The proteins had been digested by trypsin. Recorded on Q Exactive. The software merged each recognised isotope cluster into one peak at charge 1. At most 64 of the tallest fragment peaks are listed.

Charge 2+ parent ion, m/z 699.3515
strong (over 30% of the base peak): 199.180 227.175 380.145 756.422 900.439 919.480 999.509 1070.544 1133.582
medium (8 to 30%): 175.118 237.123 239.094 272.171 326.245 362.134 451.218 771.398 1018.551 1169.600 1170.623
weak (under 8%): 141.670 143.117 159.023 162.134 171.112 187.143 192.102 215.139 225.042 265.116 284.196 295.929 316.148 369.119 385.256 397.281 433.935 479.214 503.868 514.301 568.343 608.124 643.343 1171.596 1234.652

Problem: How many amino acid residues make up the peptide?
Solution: Its length is 11 residues.

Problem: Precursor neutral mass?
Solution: Using (m/z − 1.00728) × 2, the mass is 1396.688 Da.

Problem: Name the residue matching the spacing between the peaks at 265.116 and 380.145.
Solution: Subtraction gives 115.029, which matches the residue mass of aspartate (D) (115.027).

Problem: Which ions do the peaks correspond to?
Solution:
175.118  y1+
237.123  a2+
265.116  b2+
316.148  int TDV
362.134  b3-H2O+
380.145  b3+
451.218  a4+
479.214  b4+
756.422  y6+
919.480  y7+
1018.551  y8+
1133.582  y9+
1234.652  y10+

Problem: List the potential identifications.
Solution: YTDVYPEIIER
Confidence: firm

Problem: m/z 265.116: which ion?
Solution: At m/z 265.116 the ion is b2+, which denotes the first 2 residues (YT), charge 1+.

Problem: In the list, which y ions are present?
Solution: y1, y6, y7, y8, y9 and y10.